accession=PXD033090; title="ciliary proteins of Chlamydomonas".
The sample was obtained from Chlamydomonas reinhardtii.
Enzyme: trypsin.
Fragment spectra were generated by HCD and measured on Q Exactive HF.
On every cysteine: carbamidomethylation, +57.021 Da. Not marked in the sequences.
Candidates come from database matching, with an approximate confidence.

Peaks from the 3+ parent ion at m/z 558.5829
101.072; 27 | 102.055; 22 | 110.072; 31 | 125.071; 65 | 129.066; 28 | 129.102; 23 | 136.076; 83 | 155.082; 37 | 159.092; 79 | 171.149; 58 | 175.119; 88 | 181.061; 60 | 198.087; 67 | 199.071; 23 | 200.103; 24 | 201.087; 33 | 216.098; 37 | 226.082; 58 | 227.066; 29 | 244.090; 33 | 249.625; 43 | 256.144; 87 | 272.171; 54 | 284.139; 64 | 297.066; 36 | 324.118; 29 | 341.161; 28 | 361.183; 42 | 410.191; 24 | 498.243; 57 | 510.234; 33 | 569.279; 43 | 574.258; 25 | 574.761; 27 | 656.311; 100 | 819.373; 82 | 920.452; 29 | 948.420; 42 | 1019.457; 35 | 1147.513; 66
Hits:
#1 QDPWGAAEYSAHADR (0.99)
Mods: none
Formula: C72H100N22O25
Monoisotopic mass: 1672.7230 Da
Precursor mass error: +2.3 ppm
Cleavages seen: 10 of 14
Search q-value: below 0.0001
Observed mass: 1672.727 Da
Residues the ladder does not order: Q1-D2, P3-W4, G5-A6, A13-D14
Annotated peaks:
101.072; 27 = a1 | 102.055; 22 = immonium E | 110.072; 31 = immonium H | 125.071; 65 = unassigned | 129.066; 28 = int GA | 129.102; 23 = unassigned | 136.076; 83 = immonium Y | 155.082; 37 = unassigned | 159.092; 79 = immonium W | 171.149; 58 = unassigned | 175.119; 88 = y1 | 181.061; 60 = unassigned | 198.087; 67 = unassigned | 199.071; 23 = unassigned | 200.103; 24 = int GAA | 201.087; 33 = int AE | 216.098; 37 = a2 | 226.082; 58 = b2-H2O | 227.066; 29 = b2-NH3 | 244.090; 33 = b2 | 249.625; 43 = y4²⁺ | 256.144; 87 = int PW-CO | 272.171; 54 = unassigned | 284.139; 64 = int PW | 297.066; 36 = unassigned | 324.118; 29 = b3-NH3 | 341.161; 28 = int PWG | 361.183; 42 = y3 | 410.191; 24 = y7²⁺ | 498.243; 57 = y4 | 510.234; 33 = y9²⁺ | 569.279; 43 = y5 | 574.258; 25 = y11²⁺ | 574.761; 27 = y11²⁺ M+1 | 656.311; 100 = y6 | 819.373; 82 = y7 | 920.452; 29 = unassigned | 948.420; 42 = y8 | 1019.457; 35 = y9 | 1147.513; 66 = y11